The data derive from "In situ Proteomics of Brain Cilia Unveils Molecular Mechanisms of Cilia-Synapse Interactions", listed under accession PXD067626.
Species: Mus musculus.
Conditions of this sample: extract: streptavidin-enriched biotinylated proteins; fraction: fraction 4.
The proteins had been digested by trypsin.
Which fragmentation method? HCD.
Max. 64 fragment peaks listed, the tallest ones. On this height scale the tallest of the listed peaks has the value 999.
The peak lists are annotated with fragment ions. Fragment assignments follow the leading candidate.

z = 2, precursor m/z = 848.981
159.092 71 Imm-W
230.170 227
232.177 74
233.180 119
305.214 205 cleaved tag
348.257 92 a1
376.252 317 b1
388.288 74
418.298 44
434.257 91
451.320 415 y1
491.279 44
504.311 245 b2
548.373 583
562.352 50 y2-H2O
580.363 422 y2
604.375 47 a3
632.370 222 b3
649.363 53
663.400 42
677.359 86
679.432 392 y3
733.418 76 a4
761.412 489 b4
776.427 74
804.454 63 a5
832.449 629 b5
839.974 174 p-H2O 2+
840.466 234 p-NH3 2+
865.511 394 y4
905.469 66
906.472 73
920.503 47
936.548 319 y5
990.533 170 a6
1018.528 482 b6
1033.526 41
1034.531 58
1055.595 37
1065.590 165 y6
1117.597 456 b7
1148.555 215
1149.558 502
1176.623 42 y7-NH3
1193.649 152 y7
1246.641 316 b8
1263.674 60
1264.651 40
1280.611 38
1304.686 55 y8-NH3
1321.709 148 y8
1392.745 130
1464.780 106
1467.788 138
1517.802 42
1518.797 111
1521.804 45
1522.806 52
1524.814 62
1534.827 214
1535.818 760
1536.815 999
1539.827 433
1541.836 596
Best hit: [+304.2071]-AQQEAWVEK[+304.2071]
How sure: 0.99
PTMs: a TMTpro tag on the N-terminus and a TMTpro tag on K9; Molecular formula: C64[13C]14H123N15[15N]4O22; Matched intensity: 52%; Bonds covered: 8 of 8; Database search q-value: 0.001; Source protein: Rho GTPase-activating protein 44 (Arhgap44, Q5SSM3); Taxon: Mus musculus; Precursor neutral mass: 1695.947 Da; Order taken from the database: none